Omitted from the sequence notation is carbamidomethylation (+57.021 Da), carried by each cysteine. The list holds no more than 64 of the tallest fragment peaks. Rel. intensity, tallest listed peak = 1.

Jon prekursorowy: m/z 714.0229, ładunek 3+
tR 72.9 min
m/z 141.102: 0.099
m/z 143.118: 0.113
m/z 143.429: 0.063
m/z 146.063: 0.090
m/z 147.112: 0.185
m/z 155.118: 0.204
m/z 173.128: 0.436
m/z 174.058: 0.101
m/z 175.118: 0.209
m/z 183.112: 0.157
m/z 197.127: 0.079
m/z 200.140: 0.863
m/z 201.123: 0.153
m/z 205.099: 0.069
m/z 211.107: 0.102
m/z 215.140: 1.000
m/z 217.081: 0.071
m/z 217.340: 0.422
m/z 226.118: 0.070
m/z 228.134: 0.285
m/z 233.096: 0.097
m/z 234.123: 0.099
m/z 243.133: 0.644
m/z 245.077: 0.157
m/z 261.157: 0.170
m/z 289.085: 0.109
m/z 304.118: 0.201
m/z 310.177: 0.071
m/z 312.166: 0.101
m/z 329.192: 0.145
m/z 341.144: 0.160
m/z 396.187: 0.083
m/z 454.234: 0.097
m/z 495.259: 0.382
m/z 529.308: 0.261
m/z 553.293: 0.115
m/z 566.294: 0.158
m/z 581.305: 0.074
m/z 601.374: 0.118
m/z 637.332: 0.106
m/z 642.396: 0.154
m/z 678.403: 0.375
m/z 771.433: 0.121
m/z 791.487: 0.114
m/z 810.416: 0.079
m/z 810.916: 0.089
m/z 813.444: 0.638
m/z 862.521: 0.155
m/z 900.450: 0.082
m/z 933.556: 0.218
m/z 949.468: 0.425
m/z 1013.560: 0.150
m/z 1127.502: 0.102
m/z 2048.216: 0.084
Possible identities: {"LEYDAYRTDLEELSLGPR": 0.90}
PTMs: none
Chemical formula: C94H146N24O33
Calculated mass: 2139.0484 Da
Precursor mass error: -0.7 ppm
Share of listed intensity explained: 32%
Bonds covered: 8 of 17
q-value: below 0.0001
From protein: Arfaptin-2 (ARFIP2, Q3ZCL5)
Location: 233-250
Observed mass: 2139.047 Da
Order not shown by the fragments: L1-E2, Y3-D4, A5-D9, L10-E11, S14-L15, G16-P17
Identified fragments:
  175.118 y1
  329.192 y3
  529.308 y5
  642.396 y6
  771.433 y7
  1013.560 y9
  810.416 y14++
  949.468 y16++
  243.133 b2
  1127.502 b9
  312.166 y3-NH3
  215.140 a2
  810.916 y14++ M+1

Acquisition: Species of origin: Bos taurus. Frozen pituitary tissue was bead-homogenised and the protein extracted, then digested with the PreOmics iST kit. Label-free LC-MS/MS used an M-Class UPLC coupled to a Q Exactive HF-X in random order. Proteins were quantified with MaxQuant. The sample: material: anterior pituitary; time: 21 weeks of age. For digestion, trypsin was used. The technique used to fragment the peptides was HCD.